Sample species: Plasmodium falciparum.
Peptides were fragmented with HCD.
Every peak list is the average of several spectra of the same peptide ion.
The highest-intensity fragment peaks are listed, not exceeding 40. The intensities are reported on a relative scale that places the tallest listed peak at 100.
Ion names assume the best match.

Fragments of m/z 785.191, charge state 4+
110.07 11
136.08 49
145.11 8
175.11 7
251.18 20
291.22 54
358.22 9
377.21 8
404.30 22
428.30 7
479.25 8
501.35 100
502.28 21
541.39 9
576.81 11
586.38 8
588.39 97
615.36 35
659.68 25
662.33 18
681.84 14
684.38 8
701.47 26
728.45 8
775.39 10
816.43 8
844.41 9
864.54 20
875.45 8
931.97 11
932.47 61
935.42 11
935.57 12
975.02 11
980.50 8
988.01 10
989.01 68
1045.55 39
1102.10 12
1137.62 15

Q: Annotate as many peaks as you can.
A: 291.22 = y1 +K(itraq4), 404.30 = y2 +I, 501.35 = y3 +P, 251.18 = y3^2+, 588.39 = y4 +S, 701.47 = y5 +L, 864.54 = y6 +Y, 935.57 = y7 +A, 358.22 = b2 +(itraq4)-NV, 502.28 = b4 +SG, 615.36 = b5 +L, 775.39 = b6 +C(cam), 935.42 = b7 +C(cam), 875.45 = b13^2+, 932.47 = b14^2+ +N, 989.01 = b15^2+ +I, 1045.55 = b16^2+ +I, 1102.10 = b17^2+ +I, 1137.62 = b18^2+ +A, 980.50 = b15-NH3^2+, 136.08 = imm Y, 145.11 = tag ion

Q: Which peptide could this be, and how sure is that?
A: (itraq4)-NVSGLC(cam)C(cam)LSNIDK(itraq4)NIIIAYLSPIK(itraq4), 99%

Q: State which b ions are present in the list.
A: b2, b4, b5, b6, b7, b13, b14, b15, b16, b17 and b18.

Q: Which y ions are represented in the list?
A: y1, y2, y3, y4, y5, y6 and y7.

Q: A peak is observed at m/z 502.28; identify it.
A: The peak at m/z 502.28 belongs to b4, i.e. the first 4 residues (NVSG), charge 1+.